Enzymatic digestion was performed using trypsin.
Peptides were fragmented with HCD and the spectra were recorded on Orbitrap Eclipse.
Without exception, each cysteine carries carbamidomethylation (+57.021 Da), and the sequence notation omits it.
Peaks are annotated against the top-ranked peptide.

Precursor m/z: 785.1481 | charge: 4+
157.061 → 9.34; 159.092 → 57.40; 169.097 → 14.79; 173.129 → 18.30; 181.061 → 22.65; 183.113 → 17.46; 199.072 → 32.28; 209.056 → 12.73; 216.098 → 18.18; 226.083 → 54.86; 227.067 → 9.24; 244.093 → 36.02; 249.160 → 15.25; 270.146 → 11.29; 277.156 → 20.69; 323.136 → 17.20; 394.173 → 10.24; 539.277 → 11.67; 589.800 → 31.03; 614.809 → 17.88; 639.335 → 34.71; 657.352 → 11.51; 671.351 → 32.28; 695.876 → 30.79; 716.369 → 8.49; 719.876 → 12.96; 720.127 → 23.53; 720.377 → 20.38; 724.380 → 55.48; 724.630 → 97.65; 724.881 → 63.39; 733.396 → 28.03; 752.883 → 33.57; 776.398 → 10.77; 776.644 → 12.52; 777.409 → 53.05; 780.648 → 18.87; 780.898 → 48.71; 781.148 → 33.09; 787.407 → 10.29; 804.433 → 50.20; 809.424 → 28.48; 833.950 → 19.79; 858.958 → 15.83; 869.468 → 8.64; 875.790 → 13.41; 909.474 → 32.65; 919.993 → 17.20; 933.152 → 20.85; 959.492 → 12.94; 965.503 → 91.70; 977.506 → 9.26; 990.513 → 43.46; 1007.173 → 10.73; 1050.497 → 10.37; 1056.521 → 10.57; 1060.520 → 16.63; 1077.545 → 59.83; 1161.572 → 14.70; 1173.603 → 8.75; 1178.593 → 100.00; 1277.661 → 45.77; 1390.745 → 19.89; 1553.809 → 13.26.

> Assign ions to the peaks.
m/z 159.09: immonium W
m/z 169.10: PA internal
m/z 216.10: a2
m/z 226.08: b2-H2O
m/z 227.07: b2-NH3
m/z 244.09: b2
m/z 249.16: IY-CO internal
m/z 270.15: PAT internal
m/z 277.16: IY internal
m/z 323.14: b3-H2O
m/z 394.17: b4-H2O
m/z 539.28: y10++
m/z 589.80: y11++
m/z 639.34: y12++
m/z 695.88: y13++
m/z 716.37: y7-NH3
m/z 724.38: y26++++
m/z 724.63: y26++++ isotope
m/z 724.88: y26++++ 2nd isotope
m/z 733.40: y7
m/z 777.41: y14++
m/z 780.65: precursor-H2O++++
m/z 780.90: precursor-NH3++++
m/z 781.15: precursor-NH3++++ isotope
m/z 787.41: y8-NH3
m/z 804.43: y8
m/z 833.95: y15++
m/z 869.47: y16++
m/z 875.79: y23+++
m/z 909.47: y24+++
m/z 919.99: y17++
m/z 933.15: y25+++
m/z 965.50: y26+++
m/z 977.51: y18++
m/z 990.51: y9
m/z 1060.52: y10-NH3
m/z 1077.55: y10
m/z 1161.57: y11-NH3
m/z 1178.59: y11
m/z 1277.66: y12
m/z 1390.75: y13
m/z 1553.81: y14

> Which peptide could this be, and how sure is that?
ENPATNWRSKDTAIYLVTSWASRGGTQK (99%)